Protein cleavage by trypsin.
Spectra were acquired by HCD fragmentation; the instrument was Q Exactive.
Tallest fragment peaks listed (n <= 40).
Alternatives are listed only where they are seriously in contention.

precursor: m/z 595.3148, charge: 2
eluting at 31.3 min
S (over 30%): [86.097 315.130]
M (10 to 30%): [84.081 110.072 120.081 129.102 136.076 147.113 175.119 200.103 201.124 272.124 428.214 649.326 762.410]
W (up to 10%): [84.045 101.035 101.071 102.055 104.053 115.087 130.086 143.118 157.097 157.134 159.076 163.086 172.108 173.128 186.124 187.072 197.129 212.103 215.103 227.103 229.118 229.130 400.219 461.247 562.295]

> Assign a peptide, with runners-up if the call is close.
  (carb)-GVDILSTGGTAR [85%]

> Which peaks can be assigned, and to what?
imm. L/I (86.097) | b3 (315.130) | y7 (649.326) | internal LS (201.124) | b2 (200.103) | y1 (175.119) | y8 (762.410) | b4 (428.214) | y5 (461.247) | internal DI (229.118) | internal LS-CO (173.128) | a4 (400.219) | internal VD (215.103) | y6 (562.295) | y2-NH3 (229.130) | b1 (101.035) | internal TG (159.076) | a2 (172.108)